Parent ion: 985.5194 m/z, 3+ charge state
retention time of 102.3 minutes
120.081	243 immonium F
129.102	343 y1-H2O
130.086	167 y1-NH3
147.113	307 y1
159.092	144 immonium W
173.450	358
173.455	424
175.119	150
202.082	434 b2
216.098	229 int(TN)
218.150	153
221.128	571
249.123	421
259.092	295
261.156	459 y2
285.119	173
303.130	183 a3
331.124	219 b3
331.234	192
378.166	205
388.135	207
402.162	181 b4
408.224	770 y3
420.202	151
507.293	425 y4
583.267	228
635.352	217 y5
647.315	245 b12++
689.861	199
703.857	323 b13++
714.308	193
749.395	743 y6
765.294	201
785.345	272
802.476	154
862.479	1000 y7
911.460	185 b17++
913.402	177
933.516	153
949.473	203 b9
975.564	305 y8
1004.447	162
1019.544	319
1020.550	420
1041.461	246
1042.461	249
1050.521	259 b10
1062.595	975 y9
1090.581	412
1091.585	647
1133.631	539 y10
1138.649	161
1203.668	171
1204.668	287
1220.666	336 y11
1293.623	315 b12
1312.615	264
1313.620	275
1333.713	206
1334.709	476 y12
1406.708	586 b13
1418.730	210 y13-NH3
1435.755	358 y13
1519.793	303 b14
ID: NSEATPLHVTWGLITNSASILNQVFNK, probability 0.99
Mods: none
Chemical formula: C132H208N36O41
Precursor error: +2.2 ppm
Matched intensity: 57%
Cleavages seen: 20 of 26
Residues whose order the peaks leave open: N1-S2, T5-V9, W11-G12
Looks chimeric with: TFEEEEIASMVEEILAK (2+, m/z 984.48): y2 218.150, b2 249.123, y3 331.234, b3 378.166, b6 765.294, y9 1019.544, y10 1090.581, y11 1203.668

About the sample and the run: Species listed for the study: Sulfurospirillum multivorans and Sulfurospirillum cavolei NBRC 109482. Sample conditions: material: cells; extract: crude extract, short SDS gel cleanup. Proteolysis: trypsin. Spectra from Orbitrap Fusion, fragmentation method HCD.